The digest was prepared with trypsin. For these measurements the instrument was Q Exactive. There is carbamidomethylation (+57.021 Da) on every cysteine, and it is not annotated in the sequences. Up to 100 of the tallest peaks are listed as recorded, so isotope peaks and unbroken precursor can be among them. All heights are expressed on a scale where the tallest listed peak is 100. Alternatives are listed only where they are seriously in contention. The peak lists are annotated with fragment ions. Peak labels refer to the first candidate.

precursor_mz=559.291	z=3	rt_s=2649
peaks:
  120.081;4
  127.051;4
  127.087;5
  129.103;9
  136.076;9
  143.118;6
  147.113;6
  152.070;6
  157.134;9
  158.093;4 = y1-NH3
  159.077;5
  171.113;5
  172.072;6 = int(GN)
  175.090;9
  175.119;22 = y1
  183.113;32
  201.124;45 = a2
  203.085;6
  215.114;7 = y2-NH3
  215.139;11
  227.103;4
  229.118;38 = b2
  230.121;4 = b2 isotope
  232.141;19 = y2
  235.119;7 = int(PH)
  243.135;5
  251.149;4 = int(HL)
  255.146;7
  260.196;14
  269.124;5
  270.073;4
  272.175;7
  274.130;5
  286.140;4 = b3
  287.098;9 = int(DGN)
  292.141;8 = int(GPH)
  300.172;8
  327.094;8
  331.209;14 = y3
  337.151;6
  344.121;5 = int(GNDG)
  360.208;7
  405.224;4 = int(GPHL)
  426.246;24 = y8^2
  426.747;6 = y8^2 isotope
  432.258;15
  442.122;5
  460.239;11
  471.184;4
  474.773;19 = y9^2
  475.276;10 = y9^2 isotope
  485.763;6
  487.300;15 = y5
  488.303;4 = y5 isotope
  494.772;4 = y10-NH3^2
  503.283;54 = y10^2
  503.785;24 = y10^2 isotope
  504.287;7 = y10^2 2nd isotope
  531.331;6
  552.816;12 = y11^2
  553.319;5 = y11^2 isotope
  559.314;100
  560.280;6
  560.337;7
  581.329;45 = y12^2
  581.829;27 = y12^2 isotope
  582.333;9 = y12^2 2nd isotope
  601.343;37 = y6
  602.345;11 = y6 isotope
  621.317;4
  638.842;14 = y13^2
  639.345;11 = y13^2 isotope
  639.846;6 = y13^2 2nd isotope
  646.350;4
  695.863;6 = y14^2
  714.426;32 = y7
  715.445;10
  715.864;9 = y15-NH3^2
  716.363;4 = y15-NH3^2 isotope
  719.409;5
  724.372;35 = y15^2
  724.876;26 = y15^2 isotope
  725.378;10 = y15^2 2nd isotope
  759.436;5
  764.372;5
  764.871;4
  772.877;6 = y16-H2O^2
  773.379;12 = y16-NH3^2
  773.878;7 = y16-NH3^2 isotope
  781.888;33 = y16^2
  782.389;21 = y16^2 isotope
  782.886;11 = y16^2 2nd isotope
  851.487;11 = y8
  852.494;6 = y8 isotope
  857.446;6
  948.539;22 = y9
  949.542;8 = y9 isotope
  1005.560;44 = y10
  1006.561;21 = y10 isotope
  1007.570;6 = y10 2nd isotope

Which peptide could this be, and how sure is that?
LDGNDGVGPHLNGVVGR [0.99]

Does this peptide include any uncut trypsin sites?
No missed cleavages.

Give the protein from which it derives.
Cytochrome c-552 (cycM, P54820), residues 96 to 112.

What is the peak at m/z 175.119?
The peak at m/z 175.119 comes from y1, that is, the last residue (R), charge 1+.

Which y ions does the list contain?
y1, y2, y3, y5, y6, y7, y8, y9, y10, y11, y12, y13, y14, y15 and y16.